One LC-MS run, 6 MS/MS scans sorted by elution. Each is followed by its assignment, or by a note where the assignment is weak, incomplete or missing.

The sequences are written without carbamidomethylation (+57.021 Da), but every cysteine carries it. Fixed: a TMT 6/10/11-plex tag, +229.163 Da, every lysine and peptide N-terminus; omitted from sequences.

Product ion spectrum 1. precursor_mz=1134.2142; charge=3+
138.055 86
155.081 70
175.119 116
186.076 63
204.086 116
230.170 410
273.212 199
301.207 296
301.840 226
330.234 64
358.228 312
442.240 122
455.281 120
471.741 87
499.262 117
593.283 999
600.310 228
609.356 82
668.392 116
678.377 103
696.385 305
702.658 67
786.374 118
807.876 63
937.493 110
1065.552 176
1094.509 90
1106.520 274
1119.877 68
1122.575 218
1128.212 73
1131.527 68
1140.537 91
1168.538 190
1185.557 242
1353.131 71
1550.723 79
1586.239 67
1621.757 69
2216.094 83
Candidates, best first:
1) AGPPGSP(ox)GAQGPPGPSGATGLSGDGGERGETGPP(ox)GR	35%
Fragment matches: 593.283 -> y12 2+; 230.170 -> tag ion; 358.228 -> b2; 696.385 -> b6; 301.207 -> b1; 1185.557 -> y12; 600.310 -> y6; 1122.575 -> b11; 273.212 -> a1; 1168.538 -> y26 2+; 1065.552 -> b10; 442.240 -> y4; 455.281 -> b3; 786.374 -> y8; 499.262 -> y5; 175.119 -> y1; 668.392 -> a6; 937.493 -> b9; 678.377 -> b6-H2O; 471.741 -> y9 2+; 2216.094 -> b24; 609.356 -> b5; 1550.723 -> y35 2+; 1128.212 -> prec-H2O 3+; 1353.131 -> y30 2+; 155.081 -> internal-GP; 1131.527 -> y25-NH3 2+; 330.234 -> a2; 807.876 -> y17 2+

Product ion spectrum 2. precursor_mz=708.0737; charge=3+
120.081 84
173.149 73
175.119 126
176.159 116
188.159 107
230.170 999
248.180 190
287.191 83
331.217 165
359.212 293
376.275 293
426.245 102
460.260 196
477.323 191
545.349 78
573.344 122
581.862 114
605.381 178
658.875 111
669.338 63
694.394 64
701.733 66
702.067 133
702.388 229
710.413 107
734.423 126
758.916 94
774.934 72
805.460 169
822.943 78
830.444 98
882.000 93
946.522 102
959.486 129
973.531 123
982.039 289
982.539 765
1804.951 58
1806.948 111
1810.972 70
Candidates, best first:
1) ETIEQEKAEQTK with an M+1 precursor	99%
Fragment matches: 230.170 -> tag ion; 359.212 -> b1; 376.275 -> y1; 702.388 -> b4; 460.260 -> b2; 477.323 -> y2; 605.381 -> y3; 805.460 -> y5; 331.217 -> a1; 702.067 -> prec-NH3 3+; 959.486 -> b6; 734.423 -> y4; 573.344 -> b3; 581.862 -> y6 2+; 658.875 -> b7 2+; 710.413 -> y8 2+; 830.444 -> b5; 758.916 -> b9 2+; 882.000 -> y11 2+; 822.943 -> b10 2+; 545.349 -> a3; 774.934 -> y9 2+; 701.733 -> prec-H2O 3+; 694.394 -> b8 2+

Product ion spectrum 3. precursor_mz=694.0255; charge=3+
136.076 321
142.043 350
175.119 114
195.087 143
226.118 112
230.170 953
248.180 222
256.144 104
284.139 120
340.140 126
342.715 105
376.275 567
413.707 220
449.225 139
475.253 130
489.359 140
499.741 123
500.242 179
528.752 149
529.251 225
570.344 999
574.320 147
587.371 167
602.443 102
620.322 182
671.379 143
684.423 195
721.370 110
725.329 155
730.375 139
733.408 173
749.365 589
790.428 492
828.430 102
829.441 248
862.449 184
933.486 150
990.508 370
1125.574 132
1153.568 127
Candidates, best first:
1) GGFEEIAGYHGYPN(-nh3)K	70%
Fragment matches: 570.344 -> y3; 230.170 -> tag ion; 749.365 -> b5; 376.275 -> y1; 790.428 -> y5; 990.508 -> b8; 136.076 -> immonium Y; 862.449 -> b6; 620.322 -> b4; 733.408 -> y4; 933.486 -> b7; 195.087 -> internal-HG; 1125.574 -> a9; 1153.568 -> b9; 721.370 -> a5

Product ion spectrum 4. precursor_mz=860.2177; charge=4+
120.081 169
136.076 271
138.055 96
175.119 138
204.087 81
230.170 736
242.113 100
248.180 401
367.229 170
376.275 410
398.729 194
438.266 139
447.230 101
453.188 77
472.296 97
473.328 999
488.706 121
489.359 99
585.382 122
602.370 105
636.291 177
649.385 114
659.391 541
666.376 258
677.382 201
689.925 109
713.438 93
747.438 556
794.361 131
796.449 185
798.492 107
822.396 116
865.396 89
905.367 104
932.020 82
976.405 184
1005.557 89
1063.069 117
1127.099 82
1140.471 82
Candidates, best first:
1) HALDLLEKDPSAGGFN(deam)QLGAFHGEPK with an M+1 precursor	85%
Fragment matches: 473.328 -> y2; 230.170 -> tag ion; 747.438 -> b9 2+; 659.391 -> y4; 376.275 -> y1; 666.376 -> b4; 398.729 -> y5 2+; 796.449 -> y5; 367.229 -> b1; 120.081 -> immonium F; 438.266 -> b2; 1063.069 -> b16 2+; 689.925 -> b8 2+; 602.370 -> y3; 1005.557 -> b15 2+; 932.020 -> b14 2+; 1127.099 -> b17 2+

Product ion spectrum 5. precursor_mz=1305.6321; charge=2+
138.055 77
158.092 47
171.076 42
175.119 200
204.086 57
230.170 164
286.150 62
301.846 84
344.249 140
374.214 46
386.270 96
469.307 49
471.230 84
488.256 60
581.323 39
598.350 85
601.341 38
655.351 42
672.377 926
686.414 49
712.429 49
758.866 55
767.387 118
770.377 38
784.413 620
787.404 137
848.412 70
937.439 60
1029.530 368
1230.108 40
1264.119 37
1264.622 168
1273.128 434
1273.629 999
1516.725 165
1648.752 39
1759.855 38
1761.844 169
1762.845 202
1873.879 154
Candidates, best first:
1) RM(ox)EADISAMQSDLEDAINAQR with an M+1 precursor	99%
Fragment matches: 1273.629 -> prec-CH4SO 2+ 13C; 672.377 -> y6; 784.413 -> b5-CH4SO; 1273.128 -> prec-CH4SO 2+; 1029.530 -> y9; 1762.845 -> y16 13C; 175.119 -> y1; 1761.844 -> y16; 1516.725 -> b12-CH4SO; 230.170 -> tag ion; 1873.879 -> b15-CH4SO; 787.404 -> y7; 386.270 -> b1; 598.350 -> b3-CH4SO; 471.230 -> y4-NH3; 848.412 -> b5; 286.150 -> y2-NH3; 488.256 -> y4; 469.307 -> b2-CH4SO; 158.092 -> y1-NH3; 374.214 -> y3; 655.351 -> y6-NH3; 1648.752 -> y15; 770.377 -> y7-NH3; 601.341 -> y5

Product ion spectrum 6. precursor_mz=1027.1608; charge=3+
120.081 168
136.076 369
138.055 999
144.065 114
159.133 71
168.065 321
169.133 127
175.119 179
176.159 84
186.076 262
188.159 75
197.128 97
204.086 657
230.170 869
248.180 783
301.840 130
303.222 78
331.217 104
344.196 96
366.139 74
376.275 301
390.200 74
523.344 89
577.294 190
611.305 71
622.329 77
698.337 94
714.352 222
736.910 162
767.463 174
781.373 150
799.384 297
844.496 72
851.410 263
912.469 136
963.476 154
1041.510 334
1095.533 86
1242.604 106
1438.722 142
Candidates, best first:
1) YSMSTLEYSAYDPVFMIHHSSLDR with an M+1 precursor	99%
Fragment matches: 230.170 -> tag ion; 136.076 -> immonium Y; 1041.510 -> b7; 799.384 -> b5; 851.410 -> y7; 714.352 -> y6; 577.294 -> y5; 175.119 -> y1; 120.081 -> immonium F; 781.373 -> b5-H2O; 1438.722 -> y12; 912.469 -> b6; 1242.604 -> y10; 344.196 -> internal-PVF; 698.337 -> b4; 1095.533 -> y9; 611.305 -> b3

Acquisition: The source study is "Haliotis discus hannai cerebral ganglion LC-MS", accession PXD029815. Sample species: Haliotis discus hannai. The sample: run type: fraction series; material: cerebral ganglion; time of day: 00:00 (group D) and 12:00 (group L) mixed in TMT set. Protease for the digest: trypsin. Tandem mass spectra were obtained on LTQ FT by means of HCD fragmentation.